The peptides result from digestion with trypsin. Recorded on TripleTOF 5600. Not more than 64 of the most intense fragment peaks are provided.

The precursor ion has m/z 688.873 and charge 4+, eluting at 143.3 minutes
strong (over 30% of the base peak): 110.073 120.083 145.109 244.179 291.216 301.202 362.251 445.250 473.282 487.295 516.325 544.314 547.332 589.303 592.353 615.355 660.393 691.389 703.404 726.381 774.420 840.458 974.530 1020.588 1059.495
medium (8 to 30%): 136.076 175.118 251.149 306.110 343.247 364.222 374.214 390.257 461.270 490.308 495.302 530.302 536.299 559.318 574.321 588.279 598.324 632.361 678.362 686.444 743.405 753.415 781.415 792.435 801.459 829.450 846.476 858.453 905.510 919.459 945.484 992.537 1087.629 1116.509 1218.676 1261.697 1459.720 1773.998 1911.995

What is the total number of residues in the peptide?
24 residues long.

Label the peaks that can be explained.
175.118 y1 +R | 374.214 y3 +AQ | 487.295 y4 +L | 615.355 y5 +Q | 743.405 y6 +Q | 840.458 y7 +P | 244.179 b1 +[iTRAQ4plex]-V | 445.250 b4 +SGG | 544.314 b5 +V | 691.389 b6 +F | 792.435 b7 +T | 905.510 b8 +L | 992.537 b9 +S | 598.324 y5-NH3 | 726.381 y6-NH3 | 774.420 b7-H2O | 974.530 b9-H2O | 1087.629 b10-H2O | 516.325 a5 | 461.270 internal-VFTL | 110.073 imm(H) | 120.083 imm(F) | 145.109 intact tag

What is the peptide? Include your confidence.
[iTRAQ4plex]-VSGGVFTLSILHLESNNPQQLAQR (confident, 99%)

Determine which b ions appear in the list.
b1, b4, b5, b6, b7, b8 and b9.

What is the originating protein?
Probable septum site-determining protein MinC (minC, A0A2W1KDF2), residues 17 to 40.